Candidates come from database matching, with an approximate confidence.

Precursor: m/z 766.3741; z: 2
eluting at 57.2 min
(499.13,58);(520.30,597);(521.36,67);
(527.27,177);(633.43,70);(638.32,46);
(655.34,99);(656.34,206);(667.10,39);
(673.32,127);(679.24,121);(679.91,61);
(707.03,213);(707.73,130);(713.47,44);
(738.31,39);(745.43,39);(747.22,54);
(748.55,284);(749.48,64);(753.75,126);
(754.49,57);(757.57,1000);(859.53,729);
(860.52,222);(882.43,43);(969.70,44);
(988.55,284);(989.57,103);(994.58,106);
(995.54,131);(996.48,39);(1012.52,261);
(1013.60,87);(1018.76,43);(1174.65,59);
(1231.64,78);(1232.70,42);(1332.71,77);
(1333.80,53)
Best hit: QATGWEPEIPFEK (99%)
Chemical formula: C71H102N16O22; Precursor error: -1.2 ppm; Bonds covered: 7 of 12; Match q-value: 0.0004; Neutral mass: 1530.734 Da; Residues the ladder does not order: Q1-A2, P7-E8, P10-K13
Peak annotations: y4 at 520.30, y5 at 633.43, y7 at 859.53, y8 at 988.55, y9 at 1174.65, y10 at 1231.64, y11 at 1332.71, y11^2 at 667.10, b6 at 673.32, b9 at 1012.52, y6-NH3 at 745.43, b5-NH3 at 527.27, b6-H2O at 655.34, b6-NH3 at 656.34, b8-NH3 at 882.43, b9-H2O at 994.58, b9-NH3 at 995.54, parent-H2O^2 at 757.57, y4 isotope at 521.36, y7 isotope at 860.52, y8 isotope at 989.57, b9-NH3 isotope at 996.48, b9 isotope at 1013.60, y10 isotope at 1232.70, y11 isotope at 1333.80

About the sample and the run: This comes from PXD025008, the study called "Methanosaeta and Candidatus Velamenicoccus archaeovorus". Experimental condition: run type: fraction series; organism: Methanosaeta and Candidatus Velamenicoccus archaeovorus (enrichment culture); material: cells; medium: methanogenic medium with limonene as carbon source; extract: 10 000 S pellet (10kS cells); fraction: gel slice 01. Peptides were produced with trypsin as the protease. Fragment spectra were generated by CID and measured on LTQ Orbitrap Velos. Expect fragment mass errors of up to 0.5 m/z.